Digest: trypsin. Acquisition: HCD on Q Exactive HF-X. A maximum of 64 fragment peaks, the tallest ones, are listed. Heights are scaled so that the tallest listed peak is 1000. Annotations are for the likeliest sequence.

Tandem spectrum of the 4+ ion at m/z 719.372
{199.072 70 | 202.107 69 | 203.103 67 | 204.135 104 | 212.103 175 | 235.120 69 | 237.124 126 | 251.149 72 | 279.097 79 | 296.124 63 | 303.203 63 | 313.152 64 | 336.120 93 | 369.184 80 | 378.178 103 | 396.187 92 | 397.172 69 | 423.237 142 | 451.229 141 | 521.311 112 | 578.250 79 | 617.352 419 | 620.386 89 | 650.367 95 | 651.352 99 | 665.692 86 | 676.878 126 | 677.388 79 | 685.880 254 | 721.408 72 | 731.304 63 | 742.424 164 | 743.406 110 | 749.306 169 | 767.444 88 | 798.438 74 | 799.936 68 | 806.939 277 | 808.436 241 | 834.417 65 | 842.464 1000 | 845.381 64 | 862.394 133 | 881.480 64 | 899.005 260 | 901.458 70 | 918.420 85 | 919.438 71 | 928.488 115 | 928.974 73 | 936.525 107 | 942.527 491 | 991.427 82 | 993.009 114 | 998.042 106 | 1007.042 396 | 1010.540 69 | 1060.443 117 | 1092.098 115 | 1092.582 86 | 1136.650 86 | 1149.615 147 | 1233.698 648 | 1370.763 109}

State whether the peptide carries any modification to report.
Nope.

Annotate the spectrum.
y3 +FTR 423.237 | y5 +NI 650.367 | y6 +A 721.408 | y7 +S 808.436 | y8 +K 936.525 | y10 +SI 1136.650 | y11 +P 1233.698 | y11++ 617.352 | y12 +H 1370.763 | y12++ 685.880 | y13++ +I 742.424 | y14++ +E 806.939 | y15++ +A 842.464 | y16++ +I 899.005 | y17++ +S 942.527 | y18++ +E 1007.042 | y20++ +GL 1092.098 | y21++ +D 1149.615 | b2 +NP 212.103 | b3 +T 313.152 | b7 749.306 | b8 +L 862.394 | b9 +E 991.427 | y12-H2O++ 676.878 | y14-NH3++ 798.438 | y18-H2O++ 998.042 | b3-NH3 296.124 | b4-H2O 396.187 | b4-NH3 397.172 | b7-H2O 731.304 | b8-NH3 845.381 | b10-H2O 1060.443 | int(TT) 203.103 | int(HP) 235.120 | int(IH) 251.149 | int(YD) 279.097 | int(YDG) 336.120 | int(AEIH) 451.229 | int(PTTYD) 578.250

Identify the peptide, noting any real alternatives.
NPTTYDGLESIAEIHPSIKSANIFTR
Confidence: near certain
Close rivals: nothing close

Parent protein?
Photosystem II extrinsic protein V (psbV, D1J771), residues 102 to 127.

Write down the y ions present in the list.
y3, y5, y6, y7, y8, y10, y11, y12, y13, y14, y15, y16, y17, y18, y20 and y21.

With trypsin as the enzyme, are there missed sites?
1, after K19.

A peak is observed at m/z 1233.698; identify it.
Ion: y11. m/z: 1233.698. Corresponds to the last 11 residues (PSIKSANIFTR), charge 1+.